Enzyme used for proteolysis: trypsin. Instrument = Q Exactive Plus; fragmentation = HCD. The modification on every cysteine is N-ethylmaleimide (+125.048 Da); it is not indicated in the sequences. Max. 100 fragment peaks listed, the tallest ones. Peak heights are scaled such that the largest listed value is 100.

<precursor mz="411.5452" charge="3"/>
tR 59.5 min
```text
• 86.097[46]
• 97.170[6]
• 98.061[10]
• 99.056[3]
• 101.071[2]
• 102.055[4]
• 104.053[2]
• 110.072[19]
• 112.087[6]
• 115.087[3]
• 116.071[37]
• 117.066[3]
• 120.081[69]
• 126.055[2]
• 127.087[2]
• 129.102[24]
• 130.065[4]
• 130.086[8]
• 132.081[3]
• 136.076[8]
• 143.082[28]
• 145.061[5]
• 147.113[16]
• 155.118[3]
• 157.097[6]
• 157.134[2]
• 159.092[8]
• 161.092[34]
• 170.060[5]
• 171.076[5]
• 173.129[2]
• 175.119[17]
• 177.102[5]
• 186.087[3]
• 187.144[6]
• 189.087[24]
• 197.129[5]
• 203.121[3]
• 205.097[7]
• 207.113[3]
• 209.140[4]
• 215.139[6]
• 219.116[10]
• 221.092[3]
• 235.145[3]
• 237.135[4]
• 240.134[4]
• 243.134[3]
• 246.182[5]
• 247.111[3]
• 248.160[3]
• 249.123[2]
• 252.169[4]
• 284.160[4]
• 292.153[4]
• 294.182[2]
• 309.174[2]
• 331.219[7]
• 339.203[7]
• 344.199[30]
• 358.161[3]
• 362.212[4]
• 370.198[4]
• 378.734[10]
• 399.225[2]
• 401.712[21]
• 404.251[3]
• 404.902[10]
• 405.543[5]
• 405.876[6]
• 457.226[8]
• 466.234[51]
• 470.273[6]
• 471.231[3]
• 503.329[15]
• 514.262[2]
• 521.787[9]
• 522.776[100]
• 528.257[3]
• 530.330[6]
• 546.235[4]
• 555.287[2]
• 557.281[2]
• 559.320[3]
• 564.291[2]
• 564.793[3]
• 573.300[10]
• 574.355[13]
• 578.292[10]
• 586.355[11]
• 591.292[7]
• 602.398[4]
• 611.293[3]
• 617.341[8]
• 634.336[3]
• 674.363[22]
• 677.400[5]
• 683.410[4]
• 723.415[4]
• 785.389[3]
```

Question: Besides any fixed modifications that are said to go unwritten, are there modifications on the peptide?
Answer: No reportable modification.

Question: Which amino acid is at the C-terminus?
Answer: Residue: arginine (R).

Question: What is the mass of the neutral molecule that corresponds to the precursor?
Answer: Take the m/z, subtract 1.00728, multiply what remains by 3, and you get 1231.614 Da.

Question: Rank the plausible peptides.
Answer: STLEDLNERR
Probability: 99%
Lower-ranked matches: none

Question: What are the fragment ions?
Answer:
522.78 y(8)++
466.23 y(7)++
86.10 Imm-L/I
161.09 a(2)
344.20 y(5)++
189.09 b(2)
401.71 y(6)++
175.12 y(1)
573.30 y(9)++
457.23 y(7)-H2O++
331.22 y(2)
187.14 int TL-CO
405.88 precursor-H2O+++ M+1
112.09 Imm-R-NH3
215.14 int TL
197.13 int TL-H2O
405.54 precursor-H2O+++
171.08 b(2)-H2O
284.16 b(3)-H2O
102.06 Imm-E
564.79 y(9)-H2O++ M+1
785.39 y(6)-NH3
243.13 int LE
358.16 int LED
557.28 y(4)-NH3
514.26 y(8)-NH3++
564.29 y(9)-H2O++